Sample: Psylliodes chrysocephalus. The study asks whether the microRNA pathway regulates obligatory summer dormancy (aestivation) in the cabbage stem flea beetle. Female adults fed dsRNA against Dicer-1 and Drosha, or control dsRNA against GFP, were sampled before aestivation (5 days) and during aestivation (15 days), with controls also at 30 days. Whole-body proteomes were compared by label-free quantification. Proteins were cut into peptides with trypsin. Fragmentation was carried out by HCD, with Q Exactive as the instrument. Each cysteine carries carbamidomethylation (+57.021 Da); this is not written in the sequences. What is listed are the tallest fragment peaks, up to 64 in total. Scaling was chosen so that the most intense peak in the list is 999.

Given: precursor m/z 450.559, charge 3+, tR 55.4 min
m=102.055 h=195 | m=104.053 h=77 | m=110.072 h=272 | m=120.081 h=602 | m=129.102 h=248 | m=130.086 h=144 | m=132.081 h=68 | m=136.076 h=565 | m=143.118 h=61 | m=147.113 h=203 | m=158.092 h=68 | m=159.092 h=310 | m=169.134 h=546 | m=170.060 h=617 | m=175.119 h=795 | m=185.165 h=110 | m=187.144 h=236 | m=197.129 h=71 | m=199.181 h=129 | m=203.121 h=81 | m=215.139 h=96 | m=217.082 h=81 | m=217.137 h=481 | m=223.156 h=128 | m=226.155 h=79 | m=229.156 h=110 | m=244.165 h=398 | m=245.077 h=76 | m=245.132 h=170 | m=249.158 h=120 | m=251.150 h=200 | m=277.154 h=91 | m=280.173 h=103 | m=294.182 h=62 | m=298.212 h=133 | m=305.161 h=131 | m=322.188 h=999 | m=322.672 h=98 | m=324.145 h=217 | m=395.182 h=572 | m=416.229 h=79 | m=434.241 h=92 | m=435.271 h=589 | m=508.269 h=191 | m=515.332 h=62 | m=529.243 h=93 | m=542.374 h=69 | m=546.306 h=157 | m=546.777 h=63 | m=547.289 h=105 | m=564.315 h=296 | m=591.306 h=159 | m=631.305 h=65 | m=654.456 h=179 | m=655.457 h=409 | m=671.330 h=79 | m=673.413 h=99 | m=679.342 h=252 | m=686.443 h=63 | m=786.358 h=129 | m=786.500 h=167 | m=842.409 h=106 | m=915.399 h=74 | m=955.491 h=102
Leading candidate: AWHIYDELFR
Estimated confidence: very strong
PTMs: none
Molecular formula: C65H88N16O16
Intensity explained: 58%
Bond coverage: 8 of 9
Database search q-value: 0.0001
Order not shown by the fragments: A1-W2
Peaks accounted for: y1 +R 175.119, y2 +F 322.188, y3 +L 435.271, y4 +E 564.315, y5 +D 679.342, y6 +Y 842.409, y7 +I 955.491, y8++ +H 546.777, b3 +AWH 395.182, b4 +I 508.269, b5 +Y 671.330, b6 +D 786.358, b7 +E 915.399, y1-NH3 158.092, y2-NH3 305.161, y4-H2O 546.306, y4-NH3 547.289, y9-NH3++ 631.305, internal DE-CO 217.082, internal HI-CO 223.156, internal DE 245.077, internal IY-CO 249.158, internal HI 251.150, internal IY 277.154, internal WH 324.145, internal HIYD 529.243, E immonium 102.055, H immonium 110.072, F immonium 120.081, Y immonium 136.076, W immonium 159.092